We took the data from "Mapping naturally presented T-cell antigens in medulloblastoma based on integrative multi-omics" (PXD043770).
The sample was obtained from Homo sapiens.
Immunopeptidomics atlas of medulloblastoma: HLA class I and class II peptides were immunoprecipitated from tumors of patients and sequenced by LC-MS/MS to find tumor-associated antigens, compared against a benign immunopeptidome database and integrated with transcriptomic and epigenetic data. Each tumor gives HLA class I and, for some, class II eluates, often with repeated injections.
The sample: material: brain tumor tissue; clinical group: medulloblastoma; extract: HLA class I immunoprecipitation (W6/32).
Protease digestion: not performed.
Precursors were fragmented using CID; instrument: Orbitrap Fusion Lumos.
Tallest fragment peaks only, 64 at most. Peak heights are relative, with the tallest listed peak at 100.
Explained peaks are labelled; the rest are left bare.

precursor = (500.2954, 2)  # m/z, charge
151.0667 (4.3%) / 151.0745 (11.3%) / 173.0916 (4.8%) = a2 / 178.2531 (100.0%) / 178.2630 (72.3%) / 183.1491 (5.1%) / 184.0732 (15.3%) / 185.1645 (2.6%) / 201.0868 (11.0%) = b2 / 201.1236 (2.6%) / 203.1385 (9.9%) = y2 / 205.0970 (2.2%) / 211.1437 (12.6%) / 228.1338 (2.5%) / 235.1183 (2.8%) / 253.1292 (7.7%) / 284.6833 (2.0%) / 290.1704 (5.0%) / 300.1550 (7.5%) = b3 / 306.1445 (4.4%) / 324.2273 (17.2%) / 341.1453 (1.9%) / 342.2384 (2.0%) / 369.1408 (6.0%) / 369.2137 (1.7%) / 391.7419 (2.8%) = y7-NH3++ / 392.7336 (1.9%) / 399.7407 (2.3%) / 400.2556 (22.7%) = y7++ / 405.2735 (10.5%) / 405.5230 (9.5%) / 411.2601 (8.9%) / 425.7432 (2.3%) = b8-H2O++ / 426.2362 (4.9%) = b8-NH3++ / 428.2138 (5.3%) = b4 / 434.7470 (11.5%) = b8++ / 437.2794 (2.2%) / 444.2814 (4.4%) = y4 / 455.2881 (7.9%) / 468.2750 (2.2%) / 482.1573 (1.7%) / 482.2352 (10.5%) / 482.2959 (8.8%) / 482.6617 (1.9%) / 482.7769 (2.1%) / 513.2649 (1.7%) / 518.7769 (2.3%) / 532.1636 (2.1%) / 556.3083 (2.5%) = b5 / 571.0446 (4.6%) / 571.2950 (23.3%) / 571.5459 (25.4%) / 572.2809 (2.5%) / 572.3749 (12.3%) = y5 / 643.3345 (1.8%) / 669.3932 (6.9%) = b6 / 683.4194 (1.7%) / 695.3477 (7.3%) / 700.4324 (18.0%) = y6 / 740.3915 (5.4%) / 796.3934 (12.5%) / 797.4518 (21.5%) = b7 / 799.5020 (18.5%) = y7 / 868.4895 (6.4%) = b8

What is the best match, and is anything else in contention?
{"AEVQKLQAL": "99%"}

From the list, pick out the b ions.
b2, b3, b4, b5, b6, b7 and b8.